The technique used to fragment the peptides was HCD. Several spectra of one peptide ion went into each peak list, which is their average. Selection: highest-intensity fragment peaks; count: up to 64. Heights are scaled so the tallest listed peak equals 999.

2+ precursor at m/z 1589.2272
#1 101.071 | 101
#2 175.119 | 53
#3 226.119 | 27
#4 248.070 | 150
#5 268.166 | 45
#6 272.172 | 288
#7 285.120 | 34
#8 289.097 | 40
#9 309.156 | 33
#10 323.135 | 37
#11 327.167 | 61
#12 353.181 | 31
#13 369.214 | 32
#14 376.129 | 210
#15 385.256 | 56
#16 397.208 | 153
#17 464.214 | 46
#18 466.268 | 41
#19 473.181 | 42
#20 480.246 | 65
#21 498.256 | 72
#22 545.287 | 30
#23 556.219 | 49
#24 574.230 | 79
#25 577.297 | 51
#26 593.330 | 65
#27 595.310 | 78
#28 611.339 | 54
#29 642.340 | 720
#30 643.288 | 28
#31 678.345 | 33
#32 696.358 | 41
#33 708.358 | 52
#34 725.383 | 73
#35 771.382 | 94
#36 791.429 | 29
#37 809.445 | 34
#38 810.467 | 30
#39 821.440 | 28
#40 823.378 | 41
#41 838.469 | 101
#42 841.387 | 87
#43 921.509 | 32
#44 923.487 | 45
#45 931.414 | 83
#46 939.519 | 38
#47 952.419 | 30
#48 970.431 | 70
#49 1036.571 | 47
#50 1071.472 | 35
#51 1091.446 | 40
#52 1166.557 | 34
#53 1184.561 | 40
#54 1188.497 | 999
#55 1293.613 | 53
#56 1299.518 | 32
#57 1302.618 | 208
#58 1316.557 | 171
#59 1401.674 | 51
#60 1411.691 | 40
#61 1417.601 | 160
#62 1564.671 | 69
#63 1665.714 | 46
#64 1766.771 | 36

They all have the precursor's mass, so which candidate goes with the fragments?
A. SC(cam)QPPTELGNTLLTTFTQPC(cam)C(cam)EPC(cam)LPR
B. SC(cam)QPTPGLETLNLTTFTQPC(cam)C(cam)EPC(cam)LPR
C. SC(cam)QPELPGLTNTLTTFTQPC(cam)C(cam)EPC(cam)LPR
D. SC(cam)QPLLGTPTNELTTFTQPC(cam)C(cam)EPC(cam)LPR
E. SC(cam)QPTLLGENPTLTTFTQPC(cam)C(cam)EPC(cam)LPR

SC(cam)QPTPGLETLNLTTFTQPC(cam)C(cam)EPC(cam)LPR, listed as B.

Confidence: 99%
Fragment ions: y1 = 175.12; y2 = 272.17; y3 = 385.26; y4 = 545.29; y5 = 642.34; y6 = 771.38; y7 = 931.41; y8 = 1091.45; y9 = 1188.50; y10 = 1316.56; y11 = 1417.60; y12 = 1564.67; y13 = 1665.71; y14 = 1766.77; y22^2+ = 1302.62; y24^2+ = 1401.67; b2 = 248.07; b3 = 376.13; b4 = 473.18; b5 = 574.23; b8 = 841.39; b9 = 970.43; b10 = 1071.47; b11 = 1184.56; b13 = 1411.69; y10-17 = 1299.52; y22-18^2+ = 1293.61; b5-18 = 556.22; b8-18 = 823.38; b9-18 = 952.42; b11-18 = 1166.56; internal QP = 226.12; internal PGL = 268.17; internal C(cam)Q = 289.10; internal QPT-18 = 309.16; internal QPT = 327.17; internal PTPG = 353.18; internal TPGL = 369.21; internal PGLE = 397.21; internal PTPGL = 466.27; internal PGLET = 498.26; internal PTPGLE = 595.31; internal PGLETL = 611.34; imm Q = 101.07